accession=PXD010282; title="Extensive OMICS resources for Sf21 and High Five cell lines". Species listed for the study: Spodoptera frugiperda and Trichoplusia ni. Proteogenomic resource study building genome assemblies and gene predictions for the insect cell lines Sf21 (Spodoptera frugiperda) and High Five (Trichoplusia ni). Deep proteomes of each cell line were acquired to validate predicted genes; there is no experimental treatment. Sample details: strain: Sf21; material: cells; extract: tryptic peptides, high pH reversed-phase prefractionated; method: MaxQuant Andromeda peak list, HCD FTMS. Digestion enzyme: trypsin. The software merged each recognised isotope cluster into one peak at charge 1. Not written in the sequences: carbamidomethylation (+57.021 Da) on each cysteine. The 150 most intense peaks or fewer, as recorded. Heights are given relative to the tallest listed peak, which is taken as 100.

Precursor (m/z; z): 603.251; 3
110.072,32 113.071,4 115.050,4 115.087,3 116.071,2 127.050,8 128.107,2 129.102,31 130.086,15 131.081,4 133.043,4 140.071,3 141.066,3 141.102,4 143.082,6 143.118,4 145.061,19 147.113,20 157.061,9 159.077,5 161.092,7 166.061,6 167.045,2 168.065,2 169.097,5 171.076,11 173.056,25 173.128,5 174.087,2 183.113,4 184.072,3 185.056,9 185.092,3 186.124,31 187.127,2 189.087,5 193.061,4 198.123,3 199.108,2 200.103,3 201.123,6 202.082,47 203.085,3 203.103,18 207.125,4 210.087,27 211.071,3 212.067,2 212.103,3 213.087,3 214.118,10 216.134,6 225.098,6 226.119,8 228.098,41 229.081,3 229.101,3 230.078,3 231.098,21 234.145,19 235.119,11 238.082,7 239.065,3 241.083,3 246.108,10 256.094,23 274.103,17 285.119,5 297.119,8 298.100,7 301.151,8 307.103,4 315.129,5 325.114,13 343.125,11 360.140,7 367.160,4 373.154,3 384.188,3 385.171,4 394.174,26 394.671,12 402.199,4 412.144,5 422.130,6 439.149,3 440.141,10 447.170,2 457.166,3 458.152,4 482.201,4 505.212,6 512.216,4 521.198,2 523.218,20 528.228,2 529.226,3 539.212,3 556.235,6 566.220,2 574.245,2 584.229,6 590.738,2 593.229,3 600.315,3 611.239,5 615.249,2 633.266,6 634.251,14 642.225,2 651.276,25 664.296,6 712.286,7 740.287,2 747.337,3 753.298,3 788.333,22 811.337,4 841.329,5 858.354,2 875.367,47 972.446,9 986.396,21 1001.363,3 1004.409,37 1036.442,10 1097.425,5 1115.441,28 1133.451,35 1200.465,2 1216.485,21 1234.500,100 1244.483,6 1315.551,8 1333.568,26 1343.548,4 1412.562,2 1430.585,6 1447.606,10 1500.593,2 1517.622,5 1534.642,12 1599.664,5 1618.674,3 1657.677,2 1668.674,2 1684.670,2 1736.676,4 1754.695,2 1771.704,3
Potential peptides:
- DGTSNVTEESHQECSK (0.99)
PTMs: only the fixed ones
Molecular formula: C69H110N22O33S
Backbone bonds with an ion: 14 of 15
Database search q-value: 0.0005
Residues whose order the peaks leave open: D1-G2
Identified fragments: 147.113 y1; 234.145 y2; 394.174 y3; 523.218 y4; 651.276 y5; 788.333 y6; 394.671 y6(2+); 875.367 y7; 1004.409 y8; 1133.451 y9; 1234.500 y10; 1333.568 y11; 1447.606 y12; 1534.642 y13; 512.216 y13(3+); 173.056 b2; 274.103 b3; 574.245 b6; 129.102 y1-H2O; 130.086 y1-NH3; 216.134 y2-H2O; 505.212 y4-H2O; 633.266 y5-H2O; 634.251 y5-NH3; 986.396 y8-H2O; 1115.441 y9-H2O; 1216.485 y10-H2O; 1315.551 y11-H2O; 1430.585 y12-NH3; 1517.622 y13-NH3; 1618.674 y14-NH3; 256.094 b3-H2O; 343.125 b4-H2O; 457.166 b5-H2O; 458.152 b5-NH3; 556.235 b6-H2O; 145.061 a2; 246.108 a3; 131.081 GT-CO internal; 141.066 GT-H2O internal; 159.077 GT internal; 161.092 TS-CO internal; 171.076 TS-H2O internal; 173.128 VT-CO internal; 174.087 SN-CO internal; 183.113 VT-H2O internal; 184.072 SN-H2O internal; 186.124 NV-CO internal; 189.087 TS internal; 201.123 VT internal; 202.082 SN internal; 203.103 TE-CO internal; 213.087 TE-H2O internal; 214.118 NV internal; 225.098 SH internal; 231.098 TE internal; 301.151 SNV internal; 360.140 TEE internal; 402.199 TSNV internal; 447.170 TEES internal; 482.201 ESHQ internal; 110.072 imm H; 133.043 imm C(cam); 187.127 NV-CO internal M+1; 203.085 SN internal M+1